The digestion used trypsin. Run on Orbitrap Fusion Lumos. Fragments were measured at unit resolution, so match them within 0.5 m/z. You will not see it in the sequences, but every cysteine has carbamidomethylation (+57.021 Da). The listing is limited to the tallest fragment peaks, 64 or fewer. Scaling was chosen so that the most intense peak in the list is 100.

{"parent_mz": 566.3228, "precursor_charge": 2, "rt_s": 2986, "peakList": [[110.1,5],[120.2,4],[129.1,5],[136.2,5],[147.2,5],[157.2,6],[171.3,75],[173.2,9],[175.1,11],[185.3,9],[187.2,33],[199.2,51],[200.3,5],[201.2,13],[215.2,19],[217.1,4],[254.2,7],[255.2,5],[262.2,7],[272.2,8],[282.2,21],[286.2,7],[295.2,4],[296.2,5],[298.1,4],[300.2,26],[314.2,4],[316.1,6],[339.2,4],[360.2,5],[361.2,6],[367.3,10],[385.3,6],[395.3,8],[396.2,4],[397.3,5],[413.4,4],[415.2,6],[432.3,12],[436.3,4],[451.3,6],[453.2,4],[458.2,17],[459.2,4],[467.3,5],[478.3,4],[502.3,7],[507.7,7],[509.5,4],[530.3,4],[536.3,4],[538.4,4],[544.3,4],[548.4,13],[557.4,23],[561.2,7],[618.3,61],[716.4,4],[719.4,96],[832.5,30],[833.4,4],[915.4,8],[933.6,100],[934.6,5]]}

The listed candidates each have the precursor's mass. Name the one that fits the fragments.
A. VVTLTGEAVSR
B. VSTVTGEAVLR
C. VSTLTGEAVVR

VVTLTGEAVSR, option A. Per candidate, the matched b and y ions number 14 for A, 3 for B and 4 for C.

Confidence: 99%
Fragment matches:
y1-H2O: 157.2
a2: 171.3
y1: 175.1
b2: 199.2
y2: 262.2
a3: 272.2
b3-H2O: 282.2
b3: 300.2
y7(2+): 360.2
y3: 361.2
a4: 385.3
b4-H2O: 395.3
b4: 413.4
y4-NH3: 415.2
y4: 432.3
y9-H2O(2+): 458.2
y9(2+): 467.3
y5-NH3: 544.3
parent-H2O(2+): 557.4
y5: 561.2
y6: 618.3
y7: 719.4
y8: 832.5
y8+i: 833.4
y9-H2O: 915.4
y9: 933.6
y9+i: 934.6